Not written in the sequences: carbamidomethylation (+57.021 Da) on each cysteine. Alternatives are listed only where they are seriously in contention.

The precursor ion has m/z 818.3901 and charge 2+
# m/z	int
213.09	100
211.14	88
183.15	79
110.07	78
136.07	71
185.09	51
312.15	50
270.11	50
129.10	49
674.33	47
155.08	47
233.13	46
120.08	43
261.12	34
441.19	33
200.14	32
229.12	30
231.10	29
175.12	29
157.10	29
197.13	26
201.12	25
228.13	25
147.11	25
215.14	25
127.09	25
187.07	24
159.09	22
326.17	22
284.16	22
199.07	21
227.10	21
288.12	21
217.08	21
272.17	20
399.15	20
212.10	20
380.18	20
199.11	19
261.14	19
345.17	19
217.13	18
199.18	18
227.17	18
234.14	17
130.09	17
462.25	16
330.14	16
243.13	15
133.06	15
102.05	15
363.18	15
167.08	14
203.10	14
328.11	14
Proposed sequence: ADTELLTSMPDVESK (confident)
Mods: none; Elemental formula: C68H114N16O28S; Precursor mass error: -3.2 ppm; Explained intensity: 20%; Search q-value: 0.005; Species: Clonorchis sinensis; Observed mass: 1634.766 Da; Stretches of unproven order: A1-D2, E4-M9, P10-D11
Fragment matches:
147.11 → y(1)
234.14 → y(2)
363.18 → y(3)
462.25 → y(4)
674.33 → y(6)
187.07 → b(2)
288.12 → b(3)
129.10 → y(1)-18
130.09 → y(1)-17
345.17 → y(3)-18
270.11 → b(3)-18
399.15 → b(4)-18
102.05 → Imm-E

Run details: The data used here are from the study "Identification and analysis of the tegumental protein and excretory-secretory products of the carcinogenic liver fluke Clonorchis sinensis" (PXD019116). The study covers Rattus norvegicus and Clonorchis sinensis. Recorded for this sample: time: adult stage. The digesting enzyme was trypsin. The instrument in this experiment was LTQ Orbitrap Elite.